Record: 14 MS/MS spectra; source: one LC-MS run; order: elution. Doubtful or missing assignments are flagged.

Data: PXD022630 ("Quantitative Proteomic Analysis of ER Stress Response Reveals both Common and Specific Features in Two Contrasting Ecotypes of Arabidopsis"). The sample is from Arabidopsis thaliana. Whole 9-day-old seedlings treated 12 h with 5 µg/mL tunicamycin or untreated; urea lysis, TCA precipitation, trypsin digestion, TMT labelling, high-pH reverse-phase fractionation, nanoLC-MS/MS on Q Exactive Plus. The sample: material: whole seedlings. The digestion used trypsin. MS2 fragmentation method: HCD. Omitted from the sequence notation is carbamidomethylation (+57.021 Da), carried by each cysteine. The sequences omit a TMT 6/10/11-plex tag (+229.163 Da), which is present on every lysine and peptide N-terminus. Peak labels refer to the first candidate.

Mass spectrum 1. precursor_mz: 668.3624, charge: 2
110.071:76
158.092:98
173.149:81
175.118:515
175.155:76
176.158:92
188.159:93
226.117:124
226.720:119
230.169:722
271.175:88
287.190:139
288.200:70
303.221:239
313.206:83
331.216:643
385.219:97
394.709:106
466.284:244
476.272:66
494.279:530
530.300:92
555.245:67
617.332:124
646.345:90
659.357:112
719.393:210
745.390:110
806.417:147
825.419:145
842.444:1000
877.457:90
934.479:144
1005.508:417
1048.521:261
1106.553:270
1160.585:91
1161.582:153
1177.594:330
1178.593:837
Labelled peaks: y1 +R = 175.118, y2 +I = 288.200, y5 +AGN = 530.300, y6 +S = 617.332, y7 +Q = 745.390, y8 +P = 842.444, y9 +Y = 1005.508, b1 +T = 331.216, b2 +Y = 494.279, b4 +PQ = 719.393, b5 +S = 806.417, b6 +A = 877.457, b7 +G = 934.479, b8 +N = 1048.521, y1-NH3 = 158.092, y2-NH3 = 271.175, y3-NH3 = 385.219, y8-NH3 = 825.419, b2-H2O = 476.272, a1 = 303.221, a2 = 466.284, prec-H2O 2+ = 659.357, internal-PQ = 226.117, internal-PQSAGN = 555.245, tag ion = 230.169
Plausible peptides:
  TYPQSAGNIR	0.99
Calculated monoisotopic mass: 1334.7146 Da
Precursor mass error: -3.2 ppm

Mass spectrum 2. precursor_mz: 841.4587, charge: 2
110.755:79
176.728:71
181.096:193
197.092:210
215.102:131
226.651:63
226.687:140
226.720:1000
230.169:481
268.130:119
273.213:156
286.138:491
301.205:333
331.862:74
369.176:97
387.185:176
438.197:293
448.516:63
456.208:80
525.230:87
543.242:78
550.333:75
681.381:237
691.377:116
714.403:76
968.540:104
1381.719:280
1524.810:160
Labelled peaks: y3 +SSK = 550.333, y4 +M = 681.381, y7 +STV = 968.540, y11 = 1381.719, y11 2+ = 691.377, b1 +A = 301.205, b5 = 714.403, a1 = 273.213, internal-PTS-H2O = 268.130, internal-PTS = 286.138, tag ion = 230.169
Plausible peptides:
  APTSQSTVMSSK	0.90
Calculated monoisotopic mass: 1680.9122 Da
Precursor mass error: -5.6 ppm

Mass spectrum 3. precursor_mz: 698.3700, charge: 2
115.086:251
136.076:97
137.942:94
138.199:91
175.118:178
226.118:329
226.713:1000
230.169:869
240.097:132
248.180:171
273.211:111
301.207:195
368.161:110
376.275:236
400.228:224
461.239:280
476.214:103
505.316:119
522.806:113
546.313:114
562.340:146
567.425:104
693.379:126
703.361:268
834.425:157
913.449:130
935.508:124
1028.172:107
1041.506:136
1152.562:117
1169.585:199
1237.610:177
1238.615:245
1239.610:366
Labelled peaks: y1 +K = 376.275, y2 +E = 505.316, y3 +G = 562.340, y4 +M = 693.379, y6 +IE = 935.508, b1 +A = 301.207, b2 +C = 461.239, b4 +IE = 703.361, a1 = 273.211, tag ion = 230.169
Plausible peptides:
  ACIEMGEK	0.99
Calculated monoisotopic mass: 1394.7304 Da
Precursor mass error: -3.5 ppm

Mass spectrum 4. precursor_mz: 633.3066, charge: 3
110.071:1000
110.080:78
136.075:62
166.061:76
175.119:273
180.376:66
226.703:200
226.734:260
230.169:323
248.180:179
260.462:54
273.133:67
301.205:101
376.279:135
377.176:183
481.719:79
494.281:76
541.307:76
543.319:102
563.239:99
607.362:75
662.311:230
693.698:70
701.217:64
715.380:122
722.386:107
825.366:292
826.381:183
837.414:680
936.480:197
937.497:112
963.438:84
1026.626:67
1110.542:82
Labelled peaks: y1 +R = 175.119, y3 +SD = 377.176, y5 +AD = 563.239, y6 +V = 662.311, y7 +Y = 825.366, y8 2+ +H = 481.719, b2 +YT = 494.281, b3 +I = 607.362, b4 +D = 722.386, b5 +D = 837.414, b6 +V = 936.480, H immonium = 110.071, Y immonium = 136.075, tag ion = 230.169, y7 isotope = 826.381, b6 isotope = 937.497
Plausible peptides:
  YTIDDVHYVADSDR	0.99
Calculated monoisotopic mass: 1896.9057 Da
Precursor mass error: -4.0 ppm

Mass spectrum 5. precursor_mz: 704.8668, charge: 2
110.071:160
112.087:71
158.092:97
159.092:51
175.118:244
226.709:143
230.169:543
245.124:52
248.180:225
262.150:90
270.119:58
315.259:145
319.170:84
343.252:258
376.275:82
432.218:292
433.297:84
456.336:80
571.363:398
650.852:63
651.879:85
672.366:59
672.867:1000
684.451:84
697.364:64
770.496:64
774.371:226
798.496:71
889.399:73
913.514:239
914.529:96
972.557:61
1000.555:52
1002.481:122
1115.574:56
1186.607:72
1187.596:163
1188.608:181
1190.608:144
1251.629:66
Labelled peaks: y1 +R = 175.118, y2 +S = 262.150, b1 +L = 343.252, b2 +L = 456.336, b3 +D = 571.363, b4 +I = 684.451, b5 +N = 798.496, b6 +D = 913.514, b7 +S = 1000.555, y1-NH3 = 158.092, y2-NH3 = 245.124, y4-CH4SO = 432.218, y7-CH4SO = 774.371, y8-CH4SO = 889.399, y9-CH4SO = 1002.481, a1 = 315.259, a5 = 770.496, a7 = 972.557, prec-CH4SO 2+ = 672.867, R-NH3 immonium = 112.087, tag ion = 230.169, b6 isotope = 914.529
Plausible peptides:
  LLDINDSM(ox)SR	0.99
Calculated monoisotopic mass: 1407.7231 Da
Precursor mass error: -2.9 ppm

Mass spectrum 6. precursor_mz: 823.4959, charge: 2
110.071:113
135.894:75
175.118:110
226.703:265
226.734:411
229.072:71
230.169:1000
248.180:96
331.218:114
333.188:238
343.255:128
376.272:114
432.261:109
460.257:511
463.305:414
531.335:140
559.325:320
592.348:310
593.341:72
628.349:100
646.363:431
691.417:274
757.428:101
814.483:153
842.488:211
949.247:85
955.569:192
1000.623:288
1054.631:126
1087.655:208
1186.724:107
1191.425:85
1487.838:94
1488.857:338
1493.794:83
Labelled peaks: y1 +K = 376.272, y2 +S = 463.305, y3 +E = 592.348, y4 +V = 691.417, y7 +PVI = 1000.623, y8 +S = 1087.655, y9 +V = 1186.724, b1 +T = 331.218, b2 +E = 460.257, b3 +V = 559.325, b4 +S = 646.363, b6 +PV = 842.488, b7 +I = 955.569, b8 +V = 1054.631, b4-H2O = 628.349, a2 = 432.261, a3 = 531.335, prec-H2O 2+ = 814.483, tag ion = 230.169, y3 isotope = 593.341
Plausible peptides:
  TEVSPVIVESK	0.90
Calculated monoisotopic mass: 1644.9704 Da
Precursor mass error: +4.2 ppm

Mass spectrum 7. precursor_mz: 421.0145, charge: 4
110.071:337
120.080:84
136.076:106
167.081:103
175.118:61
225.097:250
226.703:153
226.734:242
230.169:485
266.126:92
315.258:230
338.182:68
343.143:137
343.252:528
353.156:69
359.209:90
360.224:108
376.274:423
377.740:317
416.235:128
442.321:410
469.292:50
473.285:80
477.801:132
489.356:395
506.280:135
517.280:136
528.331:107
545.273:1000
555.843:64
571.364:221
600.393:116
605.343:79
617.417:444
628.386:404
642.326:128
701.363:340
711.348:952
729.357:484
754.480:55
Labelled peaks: y1 +K = 376.274, y2 +L = 489.356, y3 +Q = 617.417, y4 +H = 754.480, y4 2+ = 377.740, y6 2+ +LS = 477.801, y8 2+ +GV = 555.843, b1 +I = 343.252, b2 +V = 442.321, b3 +E = 571.364, b4 +G = 628.386, y3-NH3 = 600.393, y6-NH3 2+ = 469.292, a1 = 315.258, internal-SH = 225.097, internal-HQ = 266.126, internal-LSH = 338.182, internal-SHQ = 353.156, H immonium = 110.071, tag ion = 230.169
Plausible peptides:
  IVEGVLSHQLK	0.99
Calculated monoisotopic mass: 1680.0340 Da
Precursor mass error: -3.0 ppm

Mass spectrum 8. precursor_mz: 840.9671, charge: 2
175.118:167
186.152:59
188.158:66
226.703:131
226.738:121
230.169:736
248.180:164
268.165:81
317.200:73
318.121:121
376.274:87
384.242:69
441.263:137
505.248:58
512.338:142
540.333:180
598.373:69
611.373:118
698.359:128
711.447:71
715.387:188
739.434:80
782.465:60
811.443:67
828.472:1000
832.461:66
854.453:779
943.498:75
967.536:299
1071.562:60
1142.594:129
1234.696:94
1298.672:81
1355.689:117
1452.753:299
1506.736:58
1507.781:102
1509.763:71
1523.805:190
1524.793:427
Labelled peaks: y1 +K = 376.274, y5 = 782.465, b1 +S = 317.200, b5 = 828.472, prec-NH3 2+ = 832.461, tag ion = 230.169
Plausible peptides:
  SIPDWAYSGVK	0.90
Calculated monoisotopic mass: 1679.9289 Da
Precursor mass error: -5.5 ppm

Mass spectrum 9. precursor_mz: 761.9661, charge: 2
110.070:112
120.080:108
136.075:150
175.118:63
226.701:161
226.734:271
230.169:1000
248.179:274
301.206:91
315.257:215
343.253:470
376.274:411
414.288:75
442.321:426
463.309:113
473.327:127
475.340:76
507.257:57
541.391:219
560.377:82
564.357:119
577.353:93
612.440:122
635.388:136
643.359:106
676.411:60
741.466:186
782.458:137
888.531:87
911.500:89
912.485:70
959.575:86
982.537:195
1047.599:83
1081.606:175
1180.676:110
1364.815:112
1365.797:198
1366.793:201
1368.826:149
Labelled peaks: y1 +K = 376.274, y2 +S = 463.309, y3 +T = 564.357, y4 +A = 635.388, y5 +F = 782.458, y6 +E = 911.500, y7 +A = 982.537, y8 +V = 1081.606, y9 +V = 1180.676, b1 +L = 343.253, b2 +V = 442.321, b3 +V = 541.391, b5 +AE = 741.466, b6 +F = 888.531, b7 +A = 959.575, a1 = 315.257, F immonium = 120.080, tag ion = 230.169
Plausible peptides:
  LVVAEFATSK	0.99
Calculated monoisotopic mass: 1521.9172 Da
Precursor mass error: +0.3 ppm

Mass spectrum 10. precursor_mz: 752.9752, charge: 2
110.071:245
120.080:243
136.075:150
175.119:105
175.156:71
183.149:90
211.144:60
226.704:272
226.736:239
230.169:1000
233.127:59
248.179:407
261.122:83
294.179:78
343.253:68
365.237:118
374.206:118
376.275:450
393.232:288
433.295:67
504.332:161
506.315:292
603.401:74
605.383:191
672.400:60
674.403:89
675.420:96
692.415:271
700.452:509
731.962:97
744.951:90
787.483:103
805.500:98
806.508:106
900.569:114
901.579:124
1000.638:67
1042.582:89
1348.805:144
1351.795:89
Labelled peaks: y1 +K = 376.275, y3 +GA = 504.332, y4 +V = 603.401, y5 +P = 700.452, y7 +SL = 900.569, b1 +Y = 393.232, b2 +L = 506.315, b3 +V = 605.383, b4 +S = 692.415, b5 +L = 805.500, b4-H2O = 674.403, b5-H2O = 787.483, a1 = 365.237, internal-LP-CO = 183.149, internal-LP = 211.144, Y immonium = 136.075, tag ion = 230.169, y7 isotope = 901.579
Plausible peptides:
  YLVSLPVGAK	0.99
Calculated monoisotopic mass: 1503.9430 Da
Precursor mass error: -4.8 ppm

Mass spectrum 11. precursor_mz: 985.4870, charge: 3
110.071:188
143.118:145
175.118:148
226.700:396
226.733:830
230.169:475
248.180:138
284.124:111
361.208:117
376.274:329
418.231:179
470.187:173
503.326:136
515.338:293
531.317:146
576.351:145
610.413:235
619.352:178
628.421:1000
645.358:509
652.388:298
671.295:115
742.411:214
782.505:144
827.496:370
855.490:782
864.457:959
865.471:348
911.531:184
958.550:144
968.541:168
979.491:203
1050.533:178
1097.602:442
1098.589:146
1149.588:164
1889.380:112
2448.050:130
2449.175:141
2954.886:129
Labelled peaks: y1 +R = 175.118, y6 = 652.388, y8 +PD = 864.457, y9 +D = 979.491, y10 +A = 1050.533, y11 +V = 1149.588, b3 +AIT = 515.338, b4 +L = 628.421, b6 +PG = 782.505, b7 +E = 911.531, b9 +GE = 1097.602, b4-H2O = 610.413, internal-PGE = 284.124, internal-PGEGE = 470.187, H immonium = 110.071, tag ion = 230.169, y8 isotope = 865.471, b9 isotope = 1098.589
Plausible peptides:
  AITLPGEGEIMDM(ox)MAVADPDAVHAVR	0.30
  AITLPGEGEIMDMM(ox)AVADPDAVHAVR	0.30
  AITLPGEGEIM(ox)DMMAVADPDAVHAVR	0.25

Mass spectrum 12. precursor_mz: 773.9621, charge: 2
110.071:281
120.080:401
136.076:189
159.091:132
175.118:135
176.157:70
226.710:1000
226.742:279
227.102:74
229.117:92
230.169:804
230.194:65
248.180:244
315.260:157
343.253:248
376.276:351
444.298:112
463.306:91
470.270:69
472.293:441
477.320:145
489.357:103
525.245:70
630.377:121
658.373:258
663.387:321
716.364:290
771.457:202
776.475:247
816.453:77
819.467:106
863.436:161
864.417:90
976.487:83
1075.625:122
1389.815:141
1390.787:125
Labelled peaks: y1 +K = 376.276, y2 +T = 477.320, y4 +GE = 663.387, y5 +L = 776.475, y7 +WL = 1075.625, b1 +L = 343.253, b2 +E = 472.293, b3 +W = 658.373, b4 +L = 771.457, a1 = 315.260, a2 = 444.298, a3 = 630.377, internal-WLLG = 470.270, W immonium = 159.091, tag ion = 230.169
Plausible peptides:
  LEWLLGETK	0.99
Calculated monoisotopic mass: 1545.9172 Da
Precursor mass error: -4.9 ppm

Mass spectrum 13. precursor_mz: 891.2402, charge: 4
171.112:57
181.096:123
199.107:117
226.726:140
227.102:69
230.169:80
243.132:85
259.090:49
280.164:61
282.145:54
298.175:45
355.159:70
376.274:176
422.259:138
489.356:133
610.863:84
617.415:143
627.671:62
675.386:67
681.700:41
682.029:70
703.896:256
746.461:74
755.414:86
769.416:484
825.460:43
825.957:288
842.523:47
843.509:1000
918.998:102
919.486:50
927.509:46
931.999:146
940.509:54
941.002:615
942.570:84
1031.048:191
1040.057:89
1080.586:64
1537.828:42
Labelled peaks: y1 +K = 376.274, y2 +L = 489.356, y3 +Q = 617.415, y4 +E = 746.461, y5 +P = 843.509, y5 2+ = 422.259, y6 +V = 942.570, b6 2+ = 610.863, b7 2+ +E = 675.386, b8 2+ +G = 703.896, b9 +M = 1537.828, b9 2+ = 769.416, b10 2+ +L = 825.957, b12 2+ +ET = 941.002, b14 2+ +PT = 1040.057, b12-H2O 2+ = 931.999, b14-H2O 2+ = 1031.048, b15-H2O 2+ = 1080.586, internal-AV = 171.112, internal-TP-H2O = 181.096, internal-TP = 199.107, internal-PE = 227.102, internal-LE = 243.132, internal-EE = 259.090, internal-PTV-H2O = 280.164, internal-PTV = 298.175, internal-PEQ = 355.159, tag ion = 230.169
Plausible peptides:
  LKEEYVEGMLETPTVIEEAVPEQLK	0.99
Calculated monoisotopic mass: 3560.9508 Da
Precursor mass error: -5.4 ppm

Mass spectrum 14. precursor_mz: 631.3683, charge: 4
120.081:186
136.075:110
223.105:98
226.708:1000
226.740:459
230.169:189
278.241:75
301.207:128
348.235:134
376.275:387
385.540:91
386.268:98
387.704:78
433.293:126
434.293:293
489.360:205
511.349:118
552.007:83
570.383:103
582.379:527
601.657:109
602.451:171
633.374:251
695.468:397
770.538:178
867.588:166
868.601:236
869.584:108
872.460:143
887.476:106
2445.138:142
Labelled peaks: y1 +K = 376.275, y2 +L = 489.360, y3 +L = 602.451, y5 +PA = 770.538, y6 +P = 867.588, y6 2+ = 434.293, b1 +A = 301.207, b3 +PI = 511.349, b4 +A = 582.379, b5 +I = 695.468, tag ion = 230.169
Plausible peptides:
  APIAILGAEIDQM(ox)SPPALLK	0.90
Calculated monoisotopic mass: 2521.4595 Da
Precursor mass error: -6.1 ppm